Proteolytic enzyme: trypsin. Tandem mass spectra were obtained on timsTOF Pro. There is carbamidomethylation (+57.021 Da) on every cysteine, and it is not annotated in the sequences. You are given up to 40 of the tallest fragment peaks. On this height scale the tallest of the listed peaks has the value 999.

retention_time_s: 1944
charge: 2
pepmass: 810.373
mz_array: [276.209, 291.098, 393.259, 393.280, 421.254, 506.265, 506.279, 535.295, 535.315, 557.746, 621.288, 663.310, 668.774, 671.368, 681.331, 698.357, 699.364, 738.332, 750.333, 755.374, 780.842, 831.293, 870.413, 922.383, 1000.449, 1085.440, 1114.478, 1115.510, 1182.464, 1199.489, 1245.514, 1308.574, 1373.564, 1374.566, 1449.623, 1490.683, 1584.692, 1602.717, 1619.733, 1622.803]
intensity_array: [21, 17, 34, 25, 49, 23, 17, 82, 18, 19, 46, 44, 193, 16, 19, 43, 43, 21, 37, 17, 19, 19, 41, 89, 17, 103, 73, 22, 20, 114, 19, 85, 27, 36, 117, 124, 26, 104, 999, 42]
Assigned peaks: 1619.733: precursor, 668.774: y11^2+, 1449.623: y12, 1199.489: y10, 1085.440: y9, 922.383: y8, 535.295: b5, 1114.478: b10, 421.254: b4, 621.288: y5, 698.357: b6, 870.413: b8, 750.333: y6, 1374.566: b12, 393.259: a4, 506.265: y4, 1182.464: y10-17, 681.331: b6-17, 557.746: b10^2+, 1245.514: b11, 755.374: b7
Peptide candidates:
1) AVLHNYGDEDMEVK (prob. 99%)
PTMs: none
Theoretical neutral mass: 1618.7297 Da
Source protein: Venom factor isoform X1 (LOC106592053, A0ABM3DZ83)
Position in protein: 953-966
Residues whose order the peaks leave open: A1-V2, V13-K14